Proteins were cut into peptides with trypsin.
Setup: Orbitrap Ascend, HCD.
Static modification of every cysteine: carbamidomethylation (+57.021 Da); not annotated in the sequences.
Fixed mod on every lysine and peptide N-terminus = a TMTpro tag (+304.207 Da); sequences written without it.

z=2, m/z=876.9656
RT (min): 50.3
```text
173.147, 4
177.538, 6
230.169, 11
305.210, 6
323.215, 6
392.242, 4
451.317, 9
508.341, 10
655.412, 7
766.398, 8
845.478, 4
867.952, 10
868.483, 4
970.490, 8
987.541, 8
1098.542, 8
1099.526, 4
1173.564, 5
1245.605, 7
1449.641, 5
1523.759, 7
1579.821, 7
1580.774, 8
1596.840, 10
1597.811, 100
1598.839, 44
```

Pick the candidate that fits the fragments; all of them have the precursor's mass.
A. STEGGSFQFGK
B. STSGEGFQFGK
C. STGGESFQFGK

Answer: B
The b and y ion matches total 7 for A, 9 for B and 7 for C.

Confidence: 0.99
Annotated peaks: b(1) 392.242, y(1) 451.317, y(2) 508.341, y(3) 655.412, b(5) 766.398, precursor-H2O^2 867.952, b(7) 970.490, y(6) 987.541, b(8) 1098.542, b(9) 1245.605